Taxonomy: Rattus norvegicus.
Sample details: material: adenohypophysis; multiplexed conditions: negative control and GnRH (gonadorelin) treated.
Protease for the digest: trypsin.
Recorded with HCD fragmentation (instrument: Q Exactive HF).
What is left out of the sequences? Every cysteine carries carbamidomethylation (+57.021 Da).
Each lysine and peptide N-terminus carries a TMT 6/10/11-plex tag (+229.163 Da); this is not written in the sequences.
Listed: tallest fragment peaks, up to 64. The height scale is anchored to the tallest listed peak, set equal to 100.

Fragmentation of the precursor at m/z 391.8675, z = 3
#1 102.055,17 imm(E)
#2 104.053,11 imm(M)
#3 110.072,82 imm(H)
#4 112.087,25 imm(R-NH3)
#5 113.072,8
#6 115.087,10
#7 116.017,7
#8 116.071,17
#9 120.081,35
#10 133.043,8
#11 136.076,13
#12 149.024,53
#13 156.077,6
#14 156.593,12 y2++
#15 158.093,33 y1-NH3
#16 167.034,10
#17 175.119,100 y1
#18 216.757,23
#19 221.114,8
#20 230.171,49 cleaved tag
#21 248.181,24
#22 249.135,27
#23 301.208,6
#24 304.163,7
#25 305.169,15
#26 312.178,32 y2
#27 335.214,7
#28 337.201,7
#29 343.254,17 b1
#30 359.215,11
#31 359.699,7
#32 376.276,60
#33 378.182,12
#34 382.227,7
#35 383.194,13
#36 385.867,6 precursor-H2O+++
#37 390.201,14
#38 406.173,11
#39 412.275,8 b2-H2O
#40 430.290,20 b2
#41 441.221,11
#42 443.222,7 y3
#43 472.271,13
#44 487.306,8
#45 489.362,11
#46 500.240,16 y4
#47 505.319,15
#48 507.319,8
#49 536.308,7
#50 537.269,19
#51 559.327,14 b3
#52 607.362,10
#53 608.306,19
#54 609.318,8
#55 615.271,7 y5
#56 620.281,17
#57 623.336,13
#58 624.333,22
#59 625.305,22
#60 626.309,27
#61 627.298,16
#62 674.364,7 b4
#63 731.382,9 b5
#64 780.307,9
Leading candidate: ISEDGMHR (confidence 99%)
Chemical formula: C45[13C]4H81N14[15N]O16S | Calculated mass: 1172.5811 Da | Cleavages seen: 7 of 7 | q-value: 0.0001 | Precursor neutral mass: 1172.581 Da | Residues the ladder does not order: none